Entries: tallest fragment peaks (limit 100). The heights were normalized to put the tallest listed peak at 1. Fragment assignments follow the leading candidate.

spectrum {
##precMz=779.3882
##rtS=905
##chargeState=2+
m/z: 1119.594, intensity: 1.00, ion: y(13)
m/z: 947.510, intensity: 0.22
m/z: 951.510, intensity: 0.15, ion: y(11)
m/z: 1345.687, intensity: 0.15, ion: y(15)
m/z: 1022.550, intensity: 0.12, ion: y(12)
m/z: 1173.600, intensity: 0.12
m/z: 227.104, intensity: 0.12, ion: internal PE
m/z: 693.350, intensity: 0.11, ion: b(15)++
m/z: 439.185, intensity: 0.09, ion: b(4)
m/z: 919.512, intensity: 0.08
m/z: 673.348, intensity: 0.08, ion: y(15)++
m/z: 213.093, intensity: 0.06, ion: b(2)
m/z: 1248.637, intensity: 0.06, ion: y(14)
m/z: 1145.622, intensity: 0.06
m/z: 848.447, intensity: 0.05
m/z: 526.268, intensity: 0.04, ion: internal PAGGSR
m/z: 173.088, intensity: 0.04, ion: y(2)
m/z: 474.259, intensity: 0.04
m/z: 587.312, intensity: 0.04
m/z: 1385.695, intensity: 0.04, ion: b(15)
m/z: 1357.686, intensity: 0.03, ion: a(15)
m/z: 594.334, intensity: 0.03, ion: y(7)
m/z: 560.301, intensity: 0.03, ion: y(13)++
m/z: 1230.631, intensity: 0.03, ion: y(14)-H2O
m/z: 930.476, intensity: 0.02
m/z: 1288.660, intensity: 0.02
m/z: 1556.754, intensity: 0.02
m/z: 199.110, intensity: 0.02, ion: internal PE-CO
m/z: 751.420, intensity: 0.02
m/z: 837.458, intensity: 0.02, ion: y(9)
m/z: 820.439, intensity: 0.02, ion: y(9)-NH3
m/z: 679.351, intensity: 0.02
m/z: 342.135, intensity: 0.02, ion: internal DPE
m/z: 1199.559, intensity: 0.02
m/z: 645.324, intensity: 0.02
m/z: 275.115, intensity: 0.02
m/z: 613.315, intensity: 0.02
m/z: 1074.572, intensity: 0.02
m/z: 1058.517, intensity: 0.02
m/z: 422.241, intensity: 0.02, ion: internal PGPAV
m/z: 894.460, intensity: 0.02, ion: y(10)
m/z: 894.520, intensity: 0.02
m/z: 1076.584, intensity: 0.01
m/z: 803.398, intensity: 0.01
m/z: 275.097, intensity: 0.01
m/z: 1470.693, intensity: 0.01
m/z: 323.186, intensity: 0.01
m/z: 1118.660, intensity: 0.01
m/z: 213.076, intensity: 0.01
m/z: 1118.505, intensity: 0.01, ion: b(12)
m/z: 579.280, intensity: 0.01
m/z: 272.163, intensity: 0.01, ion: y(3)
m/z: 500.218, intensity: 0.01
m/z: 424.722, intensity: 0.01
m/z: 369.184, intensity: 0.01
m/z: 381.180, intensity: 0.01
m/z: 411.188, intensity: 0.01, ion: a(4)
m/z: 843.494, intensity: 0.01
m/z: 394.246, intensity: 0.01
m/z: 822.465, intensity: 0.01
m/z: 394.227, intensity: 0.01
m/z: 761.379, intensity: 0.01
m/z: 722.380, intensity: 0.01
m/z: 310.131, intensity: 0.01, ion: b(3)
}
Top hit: PDPEPAGGSRPGPAVPG (0.99)
Mods: none
Calculated mass: 1556.7583 Da
Precursor error: +2.3 ppm
Explained intensity: 69%
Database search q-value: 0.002
Protein match: CKLF-like MARVEL transmembrane domain-containing protein 3 (CMTM3, Q96MX0)
Observed mass: 1556.762 Da
Order not fixed by the main ion series: P1-D2, S9-R10, P11-G12, P13-A14, P16-G17

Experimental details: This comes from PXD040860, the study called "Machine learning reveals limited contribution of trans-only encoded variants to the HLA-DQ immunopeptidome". The sample originates from Homo sapiens. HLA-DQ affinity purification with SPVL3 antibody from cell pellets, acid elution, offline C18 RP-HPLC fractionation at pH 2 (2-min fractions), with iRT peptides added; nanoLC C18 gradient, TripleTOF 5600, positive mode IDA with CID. Experimental condition: run type: fraction series; strain: IHW09043; material: HLA-homozygous B lymphoblastoid cells; medium: RPMI with 15% fetal bovine serum and sodium pyruvate; extract: HLA-DQ-bound peptides (SPVL3 antibody affinity eluate); fraction: RP-HPLC fraction 16. Data were acquired on peptides that had not been treated with a protease. Analysis was carried out on TripleTOF 5600.